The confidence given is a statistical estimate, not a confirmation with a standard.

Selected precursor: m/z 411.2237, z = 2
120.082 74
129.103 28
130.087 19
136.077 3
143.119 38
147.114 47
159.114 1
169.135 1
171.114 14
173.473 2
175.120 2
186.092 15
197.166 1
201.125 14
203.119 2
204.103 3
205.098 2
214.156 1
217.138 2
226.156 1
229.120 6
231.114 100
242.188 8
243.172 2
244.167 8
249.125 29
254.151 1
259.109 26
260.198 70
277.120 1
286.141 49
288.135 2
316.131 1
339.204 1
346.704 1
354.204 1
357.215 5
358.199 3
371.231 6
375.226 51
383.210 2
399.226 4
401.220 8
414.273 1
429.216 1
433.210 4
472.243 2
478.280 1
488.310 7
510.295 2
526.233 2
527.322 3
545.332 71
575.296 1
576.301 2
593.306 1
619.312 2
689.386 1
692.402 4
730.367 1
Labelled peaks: y1 = 147.11, y2 = 260.20, y3 = 375.23, y4 = 488.31, y5 = 545.33, y6 = 692.40, y6++ = 346.70, b2 = 277.12, y1-H2O = 129.10, y1-NH3 = 130.09, y2-H2O = 242.19, y2-NH3 = 243.17, y3-H2O = 357.22, y3-NH3 = 358.20, y5-H2O = 527.32, b2-H2O = 259.11, b3-H2O = 316.13, b4-H2O = 429.22, a2 = 249.13, internal GI-CO = 143.12, internal GI = 171.11, internal ID-CO = 201.13, internal FG = 205.10, internal ID = 229.12, internal GID = 286.14, internal GIDL = 399.23, internal FGID = 433.21, imm(F) = 120.08
Suggested sequence: EFGIDLK
Match confidence: confident, 99%
Calculated mass: 820.4331 Da
Mass error: -0.3 ppm
Matched intensity: 76%
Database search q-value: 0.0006
Species: Kuenenia stuttgartiensis
Neutral mass: 820.433 Da

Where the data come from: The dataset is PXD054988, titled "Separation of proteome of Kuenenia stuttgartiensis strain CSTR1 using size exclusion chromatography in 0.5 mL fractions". Sampled organism(s): Candidatus Kuenenia stuttgartensis. Sample conditions: run type: fraction series; strain: CSTR1; material: cell extract; extract: size exclusion fraction F3 (0.5 mL); fraction: F3. Digestion enzyme: trypsin. Spectra from Orbitrap Fusion, fragmentation method HCD.